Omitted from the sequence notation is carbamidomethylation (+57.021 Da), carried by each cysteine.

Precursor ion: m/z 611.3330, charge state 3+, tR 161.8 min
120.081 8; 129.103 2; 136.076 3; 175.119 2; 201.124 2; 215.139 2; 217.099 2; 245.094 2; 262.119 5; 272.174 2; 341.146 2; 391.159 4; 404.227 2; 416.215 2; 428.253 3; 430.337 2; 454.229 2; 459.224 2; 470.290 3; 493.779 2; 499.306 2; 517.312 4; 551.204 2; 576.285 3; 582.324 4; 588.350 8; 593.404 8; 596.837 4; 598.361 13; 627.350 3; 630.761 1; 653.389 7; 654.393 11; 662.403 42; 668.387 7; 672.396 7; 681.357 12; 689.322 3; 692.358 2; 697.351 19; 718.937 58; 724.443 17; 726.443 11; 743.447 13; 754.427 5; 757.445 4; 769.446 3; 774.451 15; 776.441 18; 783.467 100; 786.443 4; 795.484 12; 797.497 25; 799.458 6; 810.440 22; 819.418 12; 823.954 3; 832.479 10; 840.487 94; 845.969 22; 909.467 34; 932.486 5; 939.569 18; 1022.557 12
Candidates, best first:
* DLKPENILLDSQGYVK: very likely, 90%
Modified residues: none | Formula: C82H134N20O27 | Calculated mass: 1830.9727 Da | Share of listed intensity explained: 14% | Backbone bonds with an ion: 4 of 15 | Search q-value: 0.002 | Measured neutral mass: 1830.977 Da | Stretches of unproven order: D1-N6, L9-D10, S11-K16
Marked peaks:
120.081 8 ?; 129.103 2 y1-18; 136.076 3 imm Y; 175.119 2 ?; 201.124 2 a2; 215.139 2 ?; 217.099 2 ?; 245.094 2 ?; 262.119 5 ?; 272.174 2 ?; 341.146 2 ?; 391.159 4 ?; 404.227 2 ?; 416.215 2 ?; 428.253 3 ?; 430.337 2 ?; 454.229 2 ?; 459.224 2 ?; 470.290 3 ?; 493.779 2 ?; 499.306 2 ?; 517.312 4 ?; 551.204 2 ?; 576.285 3 ?; 582.324 4 ?; 588.350 8 ?; 593.404 8 ?; 596.837 4 ?; 598.361 13 ?; 627.350 3 ?; 630.761 1 ?; 653.389 7 ?; 654.393 11 ?; 662.403 42 ?; 668.387 7 ?; 672.396 7 ?; 681.357 12 y6; 689.322 3 ?; 692.358 2 ?; 697.351 19 b6; 718.937 58 ?; 724.443 17 ?; 726.443 11 ?; 743.447 13 ?; 754.427 5 ?; 757.445 4 ?; 769.446 3 ?; 774.451 15 ?; 776.441 18 ?; 783.467 100 ?; 786.443 4 ?; 795.484 12 ?; 797.497 25 ?; 799.458 6 ?; 810.440 22 b7; 819.418 12 ?; 823.954 3 ?; 832.479 10 ?; 840.487 94 ?; 845.969 22 ?; 909.467 34 y8; 932.486 5 ?; 939.569 18 ?; 1022.557 12 y9

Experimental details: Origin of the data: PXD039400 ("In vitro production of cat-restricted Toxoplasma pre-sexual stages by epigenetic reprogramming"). The study's record names Homo sapiens and Toxoplasma gondii RH. The sample: strain: RH AP2XII-1 mAID / AP2XI-2 mAID; material: infected human foreskin fibroblast cells; genotype: AP2XII-1 and AP2XI-2 conditional double knockdown (auxin-inducible degron); treatment: indole-3-acetic acid (AP2 depletion); time: 48 h; medium: DMEM with 10% fetal bovine serum. The digesting enzyme was trypsin. Analysis was carried out on Q Exactive HF.